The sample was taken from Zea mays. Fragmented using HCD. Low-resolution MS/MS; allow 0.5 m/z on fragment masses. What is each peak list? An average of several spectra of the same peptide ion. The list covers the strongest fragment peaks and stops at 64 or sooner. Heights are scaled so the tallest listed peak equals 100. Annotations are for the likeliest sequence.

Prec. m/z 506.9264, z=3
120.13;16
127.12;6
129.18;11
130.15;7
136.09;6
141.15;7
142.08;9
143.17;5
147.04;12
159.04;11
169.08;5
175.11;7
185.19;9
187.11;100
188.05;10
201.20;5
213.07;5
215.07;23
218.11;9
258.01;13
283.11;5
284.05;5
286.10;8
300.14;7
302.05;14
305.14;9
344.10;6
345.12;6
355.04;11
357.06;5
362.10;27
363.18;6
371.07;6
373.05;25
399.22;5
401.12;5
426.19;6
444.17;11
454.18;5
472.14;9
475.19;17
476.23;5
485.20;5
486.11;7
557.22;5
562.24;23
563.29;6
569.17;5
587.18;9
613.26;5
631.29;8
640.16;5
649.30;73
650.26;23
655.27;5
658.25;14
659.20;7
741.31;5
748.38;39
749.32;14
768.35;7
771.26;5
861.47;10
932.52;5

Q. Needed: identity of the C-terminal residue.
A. K (lysine).

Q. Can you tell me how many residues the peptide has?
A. 16 residues long.

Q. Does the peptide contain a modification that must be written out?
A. The answer is no.

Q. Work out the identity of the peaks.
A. 147.04 -> y1; 187.11 -> a2; 215.07 -> b2; 218.11 -> y2; 258.01 -> a3; 286.10 -> b3; 305.14 -> y3; 362.10 -> y4; 363.18 -> y4 isotope; 401.12 -> b4; 444.17 -> a5; 454.18 -> b5-H2O; 472.14 -> b5; 475.19 -> y5; 476.23 -> y5 isotope; 562.24 -> y6; 563.29 -> y6 isotope; 569.17 -> b6-H2O; 587.18 -> b6; 631.29 -> y7-H2O; 649.30 -> y7; 650.26 -> y7 isotope; 658.25 -> b7; 659.20 -> b7 isotope; 748.38 -> y8; 749.32 -> y8 isotope; 771.26 -> b8; 861.47 -> y9; 932.52 -> y10

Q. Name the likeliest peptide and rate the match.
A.
1. DVADADALVSSLGSAK [99%]

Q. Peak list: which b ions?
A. b2, b3, b4, b5, b6, b7 and b8.

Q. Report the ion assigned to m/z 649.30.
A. The identity of the m/z 649.30 peak is y7: the last 7 residues (SSLGSAK), charge 1+.